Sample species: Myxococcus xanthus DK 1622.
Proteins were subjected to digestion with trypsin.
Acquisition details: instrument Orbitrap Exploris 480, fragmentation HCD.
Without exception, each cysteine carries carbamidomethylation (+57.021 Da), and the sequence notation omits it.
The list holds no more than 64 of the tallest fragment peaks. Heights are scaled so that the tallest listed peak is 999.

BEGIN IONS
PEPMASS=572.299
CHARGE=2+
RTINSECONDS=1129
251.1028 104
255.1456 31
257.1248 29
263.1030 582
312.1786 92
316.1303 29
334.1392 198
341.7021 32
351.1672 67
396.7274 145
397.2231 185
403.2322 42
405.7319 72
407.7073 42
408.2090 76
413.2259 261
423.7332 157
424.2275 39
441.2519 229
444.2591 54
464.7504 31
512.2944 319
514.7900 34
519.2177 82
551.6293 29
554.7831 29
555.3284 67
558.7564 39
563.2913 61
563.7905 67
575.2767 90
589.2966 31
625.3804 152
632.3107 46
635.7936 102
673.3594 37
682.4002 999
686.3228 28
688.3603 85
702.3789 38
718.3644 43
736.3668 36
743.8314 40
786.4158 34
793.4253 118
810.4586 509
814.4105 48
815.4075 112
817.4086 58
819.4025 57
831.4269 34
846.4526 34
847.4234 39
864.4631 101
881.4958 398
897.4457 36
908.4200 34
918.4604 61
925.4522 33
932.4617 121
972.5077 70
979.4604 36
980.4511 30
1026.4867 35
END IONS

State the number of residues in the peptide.
A total of 10 residues.

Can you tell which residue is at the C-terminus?
The residue is arginine (R).

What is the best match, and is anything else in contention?
DFAQGLVTHR, 0.99

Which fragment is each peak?
257.1248 [internal AQG], 263.1030 [b2], 312.1786 [y2], 316.1303 [b3-H2O], 334.1392 [b3], 341.7021 [y6(2+)], 396.7274 [y7-H2O(2+)], 397.2231 [y7-NH3(2+)], 405.7319 [y7(2+)], 413.2259 [y3], 441.2519 [y8(2+)], 512.2944 [y4], 514.7900 [y9(2+)], 519.2177 [b5], 563.2913 [parent-H2O(2+)], 563.7905 [parent-NH3(2+)], 625.3804 [y5], 632.3107 [b6], 682.4002 [y6], 793.4253 [y7-NH3], 810.4586 [y7], 814.4105 [b8-H2O], 864.4631 [y8-NH3], 881.4958 [y8]

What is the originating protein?
Indole-3-glycerol phosphate synthase (trpC, Q1CZH5), residues 34 to 43.

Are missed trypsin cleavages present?
There are none.

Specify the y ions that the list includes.
y2, y3, y4, y5, y6, y7, y8 and y9.